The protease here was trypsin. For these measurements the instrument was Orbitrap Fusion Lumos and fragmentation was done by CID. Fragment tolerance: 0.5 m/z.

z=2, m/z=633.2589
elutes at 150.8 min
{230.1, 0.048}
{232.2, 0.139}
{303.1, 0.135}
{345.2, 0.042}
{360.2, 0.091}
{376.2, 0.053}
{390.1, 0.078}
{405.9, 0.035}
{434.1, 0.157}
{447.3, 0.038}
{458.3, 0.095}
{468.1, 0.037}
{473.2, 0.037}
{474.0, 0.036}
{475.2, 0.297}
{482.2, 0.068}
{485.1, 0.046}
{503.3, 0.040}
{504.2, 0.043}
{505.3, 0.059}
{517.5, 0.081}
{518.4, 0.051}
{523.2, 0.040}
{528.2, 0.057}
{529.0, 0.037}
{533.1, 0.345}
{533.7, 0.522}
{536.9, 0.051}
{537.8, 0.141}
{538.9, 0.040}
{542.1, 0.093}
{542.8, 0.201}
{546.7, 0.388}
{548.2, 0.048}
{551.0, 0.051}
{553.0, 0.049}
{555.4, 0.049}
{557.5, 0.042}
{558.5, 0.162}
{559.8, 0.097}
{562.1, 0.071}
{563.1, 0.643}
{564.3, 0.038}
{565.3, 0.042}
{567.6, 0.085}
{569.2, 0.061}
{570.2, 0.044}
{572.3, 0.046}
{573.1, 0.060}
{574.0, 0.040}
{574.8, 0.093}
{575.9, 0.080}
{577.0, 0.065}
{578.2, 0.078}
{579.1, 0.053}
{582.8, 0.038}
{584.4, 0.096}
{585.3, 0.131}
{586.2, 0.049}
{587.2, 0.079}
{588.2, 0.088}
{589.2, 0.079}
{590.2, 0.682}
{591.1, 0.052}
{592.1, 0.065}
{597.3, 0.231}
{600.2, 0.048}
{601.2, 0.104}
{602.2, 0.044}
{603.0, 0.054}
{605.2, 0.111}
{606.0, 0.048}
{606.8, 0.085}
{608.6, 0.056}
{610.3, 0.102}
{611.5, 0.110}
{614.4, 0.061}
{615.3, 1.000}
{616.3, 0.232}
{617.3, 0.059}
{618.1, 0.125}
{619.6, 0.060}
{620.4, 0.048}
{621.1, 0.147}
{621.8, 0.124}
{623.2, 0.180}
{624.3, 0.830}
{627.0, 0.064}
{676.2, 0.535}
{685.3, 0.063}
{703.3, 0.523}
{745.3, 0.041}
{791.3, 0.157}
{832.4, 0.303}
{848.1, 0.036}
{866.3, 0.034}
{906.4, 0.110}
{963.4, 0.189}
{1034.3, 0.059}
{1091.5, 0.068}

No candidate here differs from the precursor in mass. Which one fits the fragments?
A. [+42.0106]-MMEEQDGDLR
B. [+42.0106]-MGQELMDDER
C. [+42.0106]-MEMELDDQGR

(C)
How many b and y ions match? 7 for A, 6 for B and 17 for C.

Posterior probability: 0.99
Identified fragments: {"232.2": "y2", "303.1": "b2", "360.2": "y3", "434.1": "b3", "458.3": "y4-NH3", "475.2": "y4", "537.8": "y9-H2O 2+", "546.7": "y9 2+", "563.1": "b4", "564.3": "b4 iso1", "572.3": "y5-H2O", "590.2": "y5", "591.1": "y5 iso1", "624.3": "p-H2O 2+", "676.2": "b5", "685.3": "y6-H2O", "703.3": "y6", "791.3": "b6", "832.4": "y7", "906.4": "b7", "963.4": "y8", "1034.3": "b8", "1091.5": "b9"}